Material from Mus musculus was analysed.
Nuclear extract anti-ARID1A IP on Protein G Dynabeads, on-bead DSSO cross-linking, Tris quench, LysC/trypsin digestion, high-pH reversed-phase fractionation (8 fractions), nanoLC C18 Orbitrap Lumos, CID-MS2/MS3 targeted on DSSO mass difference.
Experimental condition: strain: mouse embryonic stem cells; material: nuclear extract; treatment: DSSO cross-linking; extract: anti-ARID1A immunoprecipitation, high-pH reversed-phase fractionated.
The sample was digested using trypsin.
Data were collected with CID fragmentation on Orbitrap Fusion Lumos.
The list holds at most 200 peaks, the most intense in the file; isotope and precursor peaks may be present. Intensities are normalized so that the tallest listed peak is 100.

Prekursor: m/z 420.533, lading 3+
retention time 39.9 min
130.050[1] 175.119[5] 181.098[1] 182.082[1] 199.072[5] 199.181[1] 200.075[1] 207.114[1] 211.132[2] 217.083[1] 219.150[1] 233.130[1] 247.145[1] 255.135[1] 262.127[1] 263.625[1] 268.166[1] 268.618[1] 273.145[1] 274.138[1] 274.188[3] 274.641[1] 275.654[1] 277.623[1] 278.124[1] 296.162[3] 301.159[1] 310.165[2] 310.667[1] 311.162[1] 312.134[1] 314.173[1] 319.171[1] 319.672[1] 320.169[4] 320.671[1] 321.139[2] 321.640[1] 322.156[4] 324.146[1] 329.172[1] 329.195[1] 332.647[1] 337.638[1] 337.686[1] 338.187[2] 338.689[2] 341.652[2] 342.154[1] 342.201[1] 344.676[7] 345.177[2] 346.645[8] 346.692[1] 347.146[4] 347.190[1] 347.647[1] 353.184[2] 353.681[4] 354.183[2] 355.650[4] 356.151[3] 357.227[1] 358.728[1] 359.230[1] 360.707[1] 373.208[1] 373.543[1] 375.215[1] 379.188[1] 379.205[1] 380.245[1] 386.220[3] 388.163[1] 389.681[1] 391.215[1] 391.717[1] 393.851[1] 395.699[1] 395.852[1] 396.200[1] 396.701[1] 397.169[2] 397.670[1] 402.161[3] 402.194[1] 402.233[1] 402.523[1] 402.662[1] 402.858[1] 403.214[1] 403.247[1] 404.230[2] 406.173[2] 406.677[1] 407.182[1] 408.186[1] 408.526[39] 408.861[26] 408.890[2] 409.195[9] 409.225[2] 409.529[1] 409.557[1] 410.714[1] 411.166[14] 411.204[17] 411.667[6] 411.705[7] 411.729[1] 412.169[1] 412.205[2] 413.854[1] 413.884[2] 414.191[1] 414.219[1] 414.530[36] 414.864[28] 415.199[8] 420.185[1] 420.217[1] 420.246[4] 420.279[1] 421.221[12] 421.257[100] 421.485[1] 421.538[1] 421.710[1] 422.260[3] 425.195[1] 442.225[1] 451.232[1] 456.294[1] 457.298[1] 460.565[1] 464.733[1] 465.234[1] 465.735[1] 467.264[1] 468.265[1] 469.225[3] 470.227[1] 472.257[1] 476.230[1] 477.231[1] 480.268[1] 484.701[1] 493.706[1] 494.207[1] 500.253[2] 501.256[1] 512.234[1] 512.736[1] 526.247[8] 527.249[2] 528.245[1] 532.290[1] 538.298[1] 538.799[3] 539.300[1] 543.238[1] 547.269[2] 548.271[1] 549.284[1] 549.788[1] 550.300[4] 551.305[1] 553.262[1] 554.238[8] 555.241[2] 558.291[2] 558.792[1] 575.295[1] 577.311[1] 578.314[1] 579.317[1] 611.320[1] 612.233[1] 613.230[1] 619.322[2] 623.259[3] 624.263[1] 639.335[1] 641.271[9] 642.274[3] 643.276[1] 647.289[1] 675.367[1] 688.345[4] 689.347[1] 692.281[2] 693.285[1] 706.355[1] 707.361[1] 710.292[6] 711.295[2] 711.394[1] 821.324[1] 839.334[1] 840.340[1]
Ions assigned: 175.119 -> y1+, 199.072 -> int S[Dehydrated]E, 200.075 -> int S[Dehydrated]E M+1, 211.132 -> y3++, 217.083 -> int ES, 219.150 -> int FV-CO, 247.145 -> int FV, 268.618 -> b4-H2O++, 274.188 -> y2+, 275.654 -> y4++, 277.623 -> b4++, 278.124 -> b4++ M+1, 301.159 -> y5-H2O++, 310.165 -> y5++, 310.667 -> y5++ M+1, 312.134 -> b5-H2O++, 321.139 -> b5++, 321.640 -> b5++ M+1, 324.146 -> b2+, 344.676 -> y6-H2O++, 345.177 -> y6-H2O++ M+1, 346.645 -> b6-H2O++, 347.146 -> b6-H2O++ M+1, 347.647 -> b6-H2O++ M+2, 353.681 -> y6++, 354.183 -> y6++ M+1, 355.650 -> b6++, 356.151 -> b6++ M+1, 403.247 -> y3-H2O+, 404.230 -> y3-NH3+, 407.182 -> b3-H2O+, 408.186 -> b3-H2O+ M+1, 411.166 -> b7-H2O++, 411.667 -> b7-H2O++ M+1, 412.169 -> b7-H2O++ M+2, 414.530 -> precursor-H2O+++, 414.864 -> precursor-H2O+++ M+1, 415.199 -> precursor-H2O+++ M+2, 425.195 -> b3+, 484.701 -> b8-H2O++, 493.706 -> b8++, 494.207 -> b8++ M+1, 526.247 -> a4+, 527.249 -> a4+ M+1, 532.290 -> y4-H2O+, 543.238 -> b9++, 550.300 -> y4+, 551.305 -> y4+ M+1, 554.238 -> b4+, 555.241 -> b4+ M+1, 619.322 -> y5+, 623.259 -> b5-H2O+, 624.263 -> b5-H2O+ M+1, 641.271 -> b5+, 642.274 -> b5+ M+1, 643.276 -> b5+ M+2, 688.345 -> y6-H2O+, 689.347 -> y6-H2O+ M+1, 692.281 -> b6-H2O+, 693.285 -> b6-H2O+ M+1, 706.355 -> y6+, 707.361 -> y6+ M+1, 710.292 -> b6+, 711.295 -> b6+ M+1, 821.324 -> b7-H2O+, 839.334 -> b7+, 840.340 -> b7+ M+1
ID: HWTESS[Dehydrated]EFVR 90%
Mods: dehydration on S6
Chemical formula: C57H78N16O17
Calculated monoisotopic mass: 1258.5731 Da
Intensity explained: 40%
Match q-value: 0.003
Protein match: Little elongation complex subunit 1 (Ice1, E9Q286)
Precursor neutral mass: 1258.577 Da
Residues whose order the peaks leave open: H1-W2